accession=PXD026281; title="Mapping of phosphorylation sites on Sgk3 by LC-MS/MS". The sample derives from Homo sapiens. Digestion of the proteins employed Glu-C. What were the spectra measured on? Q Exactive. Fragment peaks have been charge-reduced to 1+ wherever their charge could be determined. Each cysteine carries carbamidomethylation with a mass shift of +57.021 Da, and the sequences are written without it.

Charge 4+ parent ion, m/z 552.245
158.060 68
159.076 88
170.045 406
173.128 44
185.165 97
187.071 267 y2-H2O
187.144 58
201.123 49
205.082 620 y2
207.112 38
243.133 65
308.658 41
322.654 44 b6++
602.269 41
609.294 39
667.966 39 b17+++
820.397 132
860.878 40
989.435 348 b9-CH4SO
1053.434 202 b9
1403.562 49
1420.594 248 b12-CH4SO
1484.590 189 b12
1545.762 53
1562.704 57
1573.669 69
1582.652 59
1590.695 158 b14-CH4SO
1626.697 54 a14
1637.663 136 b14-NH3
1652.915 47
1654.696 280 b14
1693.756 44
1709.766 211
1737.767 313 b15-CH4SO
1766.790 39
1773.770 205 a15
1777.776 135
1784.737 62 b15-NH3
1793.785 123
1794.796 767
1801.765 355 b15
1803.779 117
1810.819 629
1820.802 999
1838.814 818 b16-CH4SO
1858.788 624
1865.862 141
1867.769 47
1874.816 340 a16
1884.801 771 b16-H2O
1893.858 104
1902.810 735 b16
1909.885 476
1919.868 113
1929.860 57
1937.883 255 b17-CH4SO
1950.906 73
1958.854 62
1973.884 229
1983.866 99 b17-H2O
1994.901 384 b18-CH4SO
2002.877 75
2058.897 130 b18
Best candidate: GRCGGRM[+15.9949]FDCRDVAFTVGE [90%]
Modifications: oxidation on M7
Formula: C89H140N30O30S3
Theoretical neutral mass: 2204.9514 Da
Matched intensity: 52%
Bond coverage: 8 of 18
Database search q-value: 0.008
Observed mass: 2204.951 Da
Order not fixed by the main ion series: G1-R6, M7-D9, C10-D12, V13-A14